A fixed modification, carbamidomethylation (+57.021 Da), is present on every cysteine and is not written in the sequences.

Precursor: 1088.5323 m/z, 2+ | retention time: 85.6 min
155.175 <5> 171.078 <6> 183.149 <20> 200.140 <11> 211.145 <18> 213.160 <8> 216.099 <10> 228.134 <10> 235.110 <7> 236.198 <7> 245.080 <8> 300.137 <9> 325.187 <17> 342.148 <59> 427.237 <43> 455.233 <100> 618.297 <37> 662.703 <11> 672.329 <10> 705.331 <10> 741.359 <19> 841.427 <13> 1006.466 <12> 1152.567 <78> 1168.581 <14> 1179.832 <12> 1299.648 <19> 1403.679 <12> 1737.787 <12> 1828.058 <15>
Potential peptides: {"(pyro)-QVMLYSATFPNTVTSFMQK": "very likely"}
Monoisotopic mass: 2175.0380 Da; Backbone bonds with an ion: 7 of 18; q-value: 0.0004; Order taken from the database: Q1-M3, A7-T8, P10-V13, T14-K19
Fragment matches:
m/z 216.10: NT internal
m/z 235.11: SF internal
m/z 342.15: b3
m/z 427.24: a4
m/z 455.23: b4
m/z 618.30: b5
m/z 705.33: b6
m/z 741.36: y6
m/z 1006.47: b9-H2O
m/z 1152.57: y10
m/z 1299.65: y11

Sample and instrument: Protein digestion was performed with trypsin. Which fragmentation method? HCD.